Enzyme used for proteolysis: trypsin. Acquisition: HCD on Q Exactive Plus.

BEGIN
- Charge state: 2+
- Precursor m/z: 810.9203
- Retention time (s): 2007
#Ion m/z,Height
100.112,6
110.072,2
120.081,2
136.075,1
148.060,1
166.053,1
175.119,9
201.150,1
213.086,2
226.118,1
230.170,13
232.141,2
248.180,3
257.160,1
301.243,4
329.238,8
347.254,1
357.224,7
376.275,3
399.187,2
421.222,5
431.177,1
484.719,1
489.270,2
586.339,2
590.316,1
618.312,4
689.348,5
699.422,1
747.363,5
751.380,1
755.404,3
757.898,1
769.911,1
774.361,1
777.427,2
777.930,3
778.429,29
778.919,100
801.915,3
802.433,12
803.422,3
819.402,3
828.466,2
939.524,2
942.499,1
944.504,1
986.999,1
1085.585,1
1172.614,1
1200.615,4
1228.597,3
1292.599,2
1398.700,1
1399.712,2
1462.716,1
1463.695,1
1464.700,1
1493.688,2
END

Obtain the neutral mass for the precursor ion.
1619.826 Da. Working: subtract the proton mass 1.00728 from the m/z, then multiply by 2.

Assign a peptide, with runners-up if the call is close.
[TMT6plex]-VC[Carbamidomethyl]EALPSVDM[Oxidation]VR [confident]

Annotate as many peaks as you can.
parent-CH4SO 2+ (778.919), cleaved tag (230.170), b5 (802.433), y1 (175.119), b1 (329.238), y3-CH4SO (357.224), y3 (421.222), b4 (689.348), b3 (618.312), a1 (301.243), b9 (1200.615), y7-CH4SO (755.404), parent-H2O 2+ (801.915), y11-CH4SO (1228.597), y7 (819.402), y9-CH4SO (939.524), PSVD internal (399.187), y11 (1292.599), b2 (489.270), y2-NH3 (257.160), b8 (1085.585), a3 (590.316), a9 (1172.614)

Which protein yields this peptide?
Glutamate-1-semialdehyde 2,1-aminomutase (hemL, A0A6P1ZE28), residues 99 to 110.

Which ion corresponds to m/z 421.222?
Peak at m/z 421.222, assigned y3: the last 3 residues (MVR), charge 1+.

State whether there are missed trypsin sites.
No, none.

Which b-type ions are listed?
b1, b2, b3, b4, b5, b8 and b9.